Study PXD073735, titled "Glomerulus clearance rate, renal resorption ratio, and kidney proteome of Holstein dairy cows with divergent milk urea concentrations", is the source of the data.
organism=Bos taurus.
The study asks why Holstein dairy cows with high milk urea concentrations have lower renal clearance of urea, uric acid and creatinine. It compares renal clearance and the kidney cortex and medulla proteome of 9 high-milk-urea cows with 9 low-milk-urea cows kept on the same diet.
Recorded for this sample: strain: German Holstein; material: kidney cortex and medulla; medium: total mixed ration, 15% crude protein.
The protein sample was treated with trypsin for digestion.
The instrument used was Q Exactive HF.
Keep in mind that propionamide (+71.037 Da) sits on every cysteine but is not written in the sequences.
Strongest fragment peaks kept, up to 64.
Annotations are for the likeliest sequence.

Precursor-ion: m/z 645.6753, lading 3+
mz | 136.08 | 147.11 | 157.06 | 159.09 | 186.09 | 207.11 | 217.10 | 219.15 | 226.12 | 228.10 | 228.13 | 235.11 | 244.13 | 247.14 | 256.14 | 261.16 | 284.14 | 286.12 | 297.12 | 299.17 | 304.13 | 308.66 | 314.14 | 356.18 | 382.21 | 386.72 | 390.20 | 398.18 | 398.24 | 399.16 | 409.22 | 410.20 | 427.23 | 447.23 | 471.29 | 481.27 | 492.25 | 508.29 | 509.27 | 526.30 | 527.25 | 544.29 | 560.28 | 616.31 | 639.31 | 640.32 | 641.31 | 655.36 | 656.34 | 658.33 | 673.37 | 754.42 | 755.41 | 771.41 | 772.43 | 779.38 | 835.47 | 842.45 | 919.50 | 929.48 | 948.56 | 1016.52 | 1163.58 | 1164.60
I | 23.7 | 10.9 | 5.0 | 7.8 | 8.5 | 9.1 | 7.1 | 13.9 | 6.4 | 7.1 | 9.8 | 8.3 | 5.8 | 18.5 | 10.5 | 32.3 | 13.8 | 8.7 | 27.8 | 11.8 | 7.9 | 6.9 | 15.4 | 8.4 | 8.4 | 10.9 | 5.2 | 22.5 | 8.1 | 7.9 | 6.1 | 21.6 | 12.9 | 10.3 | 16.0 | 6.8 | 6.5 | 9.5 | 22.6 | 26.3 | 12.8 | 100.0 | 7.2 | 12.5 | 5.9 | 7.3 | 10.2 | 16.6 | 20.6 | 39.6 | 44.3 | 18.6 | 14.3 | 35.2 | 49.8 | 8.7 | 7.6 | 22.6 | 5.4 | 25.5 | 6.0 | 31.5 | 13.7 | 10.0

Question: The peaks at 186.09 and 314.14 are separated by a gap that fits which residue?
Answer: For a gap of 128.05, the match is glutamine (Q), with residue mass 128.06.

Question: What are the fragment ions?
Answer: 544.29 -> y4+; 772.43 -> b7+; 673.37 -> b6+; 658.33 -> y5+; 771.41 -> y6+; 261.16 -> y2+; 1016.52 -> y9+; 297.12 -> b3-NH3+; 526.30 -> b5+; 929.48 -> y8+; 509.27 -> b5-NH3+; 842.45 -> y7+; 398.18 -> int(NPW); 410.20 -> b4-NH3+; 656.34 -> b6-NH3+; 754.42 -> b7-H2O+; 247.14 -> int(VF); 655.36 -> b6-H2O+; 314.14 -> b3+; 755.41 -> b7-NH3+; 219.15 -> int(VF-CO); 284.14 -> int(PW); 1163.58 -> y10+; 427.23 -> b4+; 299.17 -> int(GQI); 147.11 -> y1+; 256.14 -> int(PW-CO); 447.23 -> y3+; 641.31 -> y5-NH3+; 1164.60 -> b11+; 228.13 -> int(LN); 508.29 -> b5-H2O+; 207.11 -> int(FS-CO); 186.09 -> b2+; 235.11 -> int(FS); 398.24 -> int(GQIV); 159.09 -> Imm-W; 217.10 -> int(FS-H2O); 409.22 -> b4-H2O+; 244.13 -> y2-NH3+; 919.50 -> b8+

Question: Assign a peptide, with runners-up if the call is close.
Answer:
#1 QGQIVFVFSSALNPWNK: near certain

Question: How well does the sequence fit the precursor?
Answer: The expected m/z is 645.6756, making the error -0.5 ppm.